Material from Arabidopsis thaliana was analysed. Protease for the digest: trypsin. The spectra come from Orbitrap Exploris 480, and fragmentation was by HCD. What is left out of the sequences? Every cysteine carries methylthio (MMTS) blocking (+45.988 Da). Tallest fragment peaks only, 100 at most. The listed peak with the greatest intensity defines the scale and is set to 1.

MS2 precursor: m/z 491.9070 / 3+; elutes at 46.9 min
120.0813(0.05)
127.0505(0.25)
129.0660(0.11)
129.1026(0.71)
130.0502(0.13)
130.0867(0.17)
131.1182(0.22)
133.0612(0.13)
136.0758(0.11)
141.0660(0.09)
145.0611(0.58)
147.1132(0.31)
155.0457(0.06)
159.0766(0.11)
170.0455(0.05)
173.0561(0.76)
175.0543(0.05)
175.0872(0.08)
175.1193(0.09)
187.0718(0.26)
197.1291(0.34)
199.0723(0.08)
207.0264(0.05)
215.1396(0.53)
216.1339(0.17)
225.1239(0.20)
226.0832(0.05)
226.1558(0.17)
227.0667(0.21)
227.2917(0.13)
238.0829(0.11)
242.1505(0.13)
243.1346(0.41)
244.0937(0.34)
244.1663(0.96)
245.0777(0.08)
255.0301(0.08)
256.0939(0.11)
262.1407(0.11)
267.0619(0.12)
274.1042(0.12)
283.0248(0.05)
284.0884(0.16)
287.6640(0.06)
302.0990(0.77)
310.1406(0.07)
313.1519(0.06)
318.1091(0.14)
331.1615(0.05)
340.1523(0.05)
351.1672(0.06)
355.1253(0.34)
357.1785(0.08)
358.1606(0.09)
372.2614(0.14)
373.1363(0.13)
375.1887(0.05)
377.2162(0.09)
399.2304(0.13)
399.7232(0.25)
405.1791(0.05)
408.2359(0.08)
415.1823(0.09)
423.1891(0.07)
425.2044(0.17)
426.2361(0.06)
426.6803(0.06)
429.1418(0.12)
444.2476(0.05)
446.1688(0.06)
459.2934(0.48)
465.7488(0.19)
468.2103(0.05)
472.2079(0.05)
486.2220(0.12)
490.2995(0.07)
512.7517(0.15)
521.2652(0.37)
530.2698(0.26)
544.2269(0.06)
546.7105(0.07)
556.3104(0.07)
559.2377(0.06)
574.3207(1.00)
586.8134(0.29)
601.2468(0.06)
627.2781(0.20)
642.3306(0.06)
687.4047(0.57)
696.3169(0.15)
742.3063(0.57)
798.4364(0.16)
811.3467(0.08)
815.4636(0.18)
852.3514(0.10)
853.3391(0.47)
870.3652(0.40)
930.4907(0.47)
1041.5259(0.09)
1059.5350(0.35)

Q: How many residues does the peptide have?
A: The peptide is 13 residues long.

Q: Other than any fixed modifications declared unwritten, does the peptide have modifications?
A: No, none.

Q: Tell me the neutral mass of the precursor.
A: 1472.699 Da, the result of (m/z minus 1.00728) times 3.

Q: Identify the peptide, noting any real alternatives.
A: DGEIEDQLDSKPK
Probability: 99%

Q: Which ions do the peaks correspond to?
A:
y5: 574.3207
y2: 244.1663
b3: 302.0990
b2: 173.0561
y1-H2O: 129.1026
a2: 145.0611
y6: 687.4047
internal EI-CO: 215.1396
y4: 459.2934
y8: 930.4907
internal EI: 243.1346
y9-H2O 2+: 521.2652
y9: 1059.5350
internal EDQ-H2O: 355.1253
internal DQ: 244.0937
y1: 147.1132
y10 2+: 586.8134
internal GE: 187.0718
y9 2+: 530.2698
y7-NH3 2+: 399.7232
internal ED-H2O: 227.0667
internal EI-H2O: 225.1239
y8 2+: 465.7488
y7: 815.4636
y2-H2O: 226.1558
y1-NH3: 130.0867
internal SK: 216.1339
b3-H2O: 284.0884
y7-NH3: 798.4364
y3: 372.2614
y7-H2O 2+: 399.2304
internal QL: 242.1505
internal EDQ: 373.1363
a3: 274.1042
internal IEDQ: 486.2220
internal GE-CO: 159.0766
internal IED: 358.1606
b4: 415.1823
y9-H2O: 1041.5259
y7 2+: 408.2359
internal ED: 245.0777
internal DQL: 357.1785
y5-H2O: 556.3104
internal DSK-H2O: 313.1519
y5 2+: 287.6640
b5: 544.2269
y11-H2O 2+: 642.3306
b2-H2O: 155.0457
internal DSK: 331.1615
internal IED-H2O: 340.1523
internal DQLD: 472.2079
internal LDSK: 444.2476

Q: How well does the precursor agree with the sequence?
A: We calculate m/z 491.9071, so the error is -0.2 ppm.

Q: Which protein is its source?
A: Splicing factor U2af large subunit A (U2AF65A, O23212), residues 26 to 38; it is shared, with other genes numbering 4.

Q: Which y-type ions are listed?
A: y1, y2, y3, y4, y5, y6, y7, y8, y9 and y10.

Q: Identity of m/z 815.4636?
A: The peak at m/z 815.4636 belongs to y7, i.e. the last 7 residues (QLDSKPK), charge 1+.